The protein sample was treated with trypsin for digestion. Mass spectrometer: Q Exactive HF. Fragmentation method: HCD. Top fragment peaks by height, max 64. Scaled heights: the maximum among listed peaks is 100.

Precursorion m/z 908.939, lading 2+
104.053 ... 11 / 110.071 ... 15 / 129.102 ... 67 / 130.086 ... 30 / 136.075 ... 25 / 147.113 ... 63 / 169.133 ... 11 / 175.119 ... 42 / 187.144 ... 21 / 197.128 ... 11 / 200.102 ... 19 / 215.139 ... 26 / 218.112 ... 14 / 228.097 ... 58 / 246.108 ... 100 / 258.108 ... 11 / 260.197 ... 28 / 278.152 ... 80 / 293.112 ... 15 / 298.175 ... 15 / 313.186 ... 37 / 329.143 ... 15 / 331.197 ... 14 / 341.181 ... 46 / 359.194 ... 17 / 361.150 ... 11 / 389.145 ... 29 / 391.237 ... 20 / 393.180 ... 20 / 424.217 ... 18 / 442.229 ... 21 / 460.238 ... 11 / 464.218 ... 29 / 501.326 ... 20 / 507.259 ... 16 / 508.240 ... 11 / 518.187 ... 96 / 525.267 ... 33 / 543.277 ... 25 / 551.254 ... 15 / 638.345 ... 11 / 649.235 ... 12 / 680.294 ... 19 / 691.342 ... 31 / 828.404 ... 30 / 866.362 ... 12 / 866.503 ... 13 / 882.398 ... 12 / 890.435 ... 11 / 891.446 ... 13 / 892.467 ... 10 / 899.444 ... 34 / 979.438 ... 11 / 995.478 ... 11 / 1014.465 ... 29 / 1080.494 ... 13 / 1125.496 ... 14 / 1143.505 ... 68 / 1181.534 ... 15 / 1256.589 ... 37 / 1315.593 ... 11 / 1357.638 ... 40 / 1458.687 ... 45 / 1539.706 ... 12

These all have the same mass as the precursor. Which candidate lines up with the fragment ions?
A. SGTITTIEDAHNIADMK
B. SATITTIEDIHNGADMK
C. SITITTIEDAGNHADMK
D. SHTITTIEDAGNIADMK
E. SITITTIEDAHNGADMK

Answer: A, SGTITTIEDAHNIADMK. Number of matched b and y ions: 15 for A, 5 for B, 5 for C, 7 for D and 5 for E.

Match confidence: firm
Interpreted peaks: 147.113 (y1+); 278.152 (y2+); 393.180 (y3+); 464.218 (y4+); 691.342 (y6+); 828.404 (y7+); 899.444 (y8+); 1014.465 (y9+); 1143.505 (y10+); 1256.589 (y11+); 1357.638 (y12+); 1458.687 (y13+); 246.108 (b3+); 359.194 (b4+); 460.238 (b5+); 129.102 (y1-H2O+); 130.086 (y1-NH3+); 1125.496 (y10-H2O+); 228.097 (b3-H2O+); 341.181 (b4-H2O+); 442.229 (b5-H2O+); 543.277 (b6-H2O+); 218.112 (a3+); 331.197 (a4+); 187.144 (int TI-CO); 197.128 (int TI-H2O); 215.139 (int TI); 104.053 (immonium M); 110.071 (immonium H)